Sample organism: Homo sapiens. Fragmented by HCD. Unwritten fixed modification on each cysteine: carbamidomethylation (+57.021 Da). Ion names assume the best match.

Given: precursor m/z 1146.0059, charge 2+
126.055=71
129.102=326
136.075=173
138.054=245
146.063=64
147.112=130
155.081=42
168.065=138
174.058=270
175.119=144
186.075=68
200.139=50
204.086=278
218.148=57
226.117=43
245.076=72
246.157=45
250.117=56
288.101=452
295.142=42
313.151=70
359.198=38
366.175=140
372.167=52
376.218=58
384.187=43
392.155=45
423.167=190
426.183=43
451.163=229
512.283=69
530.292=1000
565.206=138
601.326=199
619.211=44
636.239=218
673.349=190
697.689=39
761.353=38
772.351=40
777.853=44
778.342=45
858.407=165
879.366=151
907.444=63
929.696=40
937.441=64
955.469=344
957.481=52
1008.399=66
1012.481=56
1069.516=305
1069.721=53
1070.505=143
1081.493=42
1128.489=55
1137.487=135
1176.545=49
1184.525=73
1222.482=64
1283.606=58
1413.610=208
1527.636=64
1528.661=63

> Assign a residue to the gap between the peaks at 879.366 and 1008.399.
The observed gap, 129.033, agrees with the residue mass of glutamate (E), 129.043.

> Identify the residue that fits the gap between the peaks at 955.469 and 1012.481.
The difference is 57.012, which corresponds to glycine (G), residue mass 57.021.

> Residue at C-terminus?
Lysine, written K.

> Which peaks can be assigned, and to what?
- y1, 147.112
- y2, 218.148
- y4, 376.218
- y6, 530.292
- y7, 601.326
- y8, 761.353
- y9, 858.407
- y10, 955.469
- y11, 1012.481
- y12, 1069.516
- y13, 1184.525
- y14, 1283.606
- b1, 174.058
- b2, 288.101
- b3, 451.163
- b4, 565.206
- b5, 636.239
- b7, 879.366
- b8, 1008.399
- b10, 1222.482
- y1-18, 129.102
- y2-18, 200.139
- y4-17, 359.198
- y6-18, 512.283
- y10-18, 937.441
- b5-17, 619.211
- a1, 146.063
- a3, 423.167
- precursor-17(2+), 1137.487
- int. GP, 155.081
- int. APG, 226.117
- int. DE, 245.076
- int. PGGT, 313.151
- int. PGGTA, 384.187
- int. NYN, 392.155
- immonium Y, 136.075

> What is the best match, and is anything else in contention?
(ac)-MNYNAKDEVDGGPPCAPGGTAK
Confidence: 99%

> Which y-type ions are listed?
y1, y2, y4, y6, y7, y8, y9, y10, y11, y12, y13 and y14.

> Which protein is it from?
Cell cycle control protein 50A (TMEM30A, Q9NV96), residues 3 to 24.

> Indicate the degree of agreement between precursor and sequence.
Calculated m/z: 1146.0070; error: -1.0 ppm.

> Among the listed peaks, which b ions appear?
b1, b2, b3, b4, b5, b7, b8 and b10.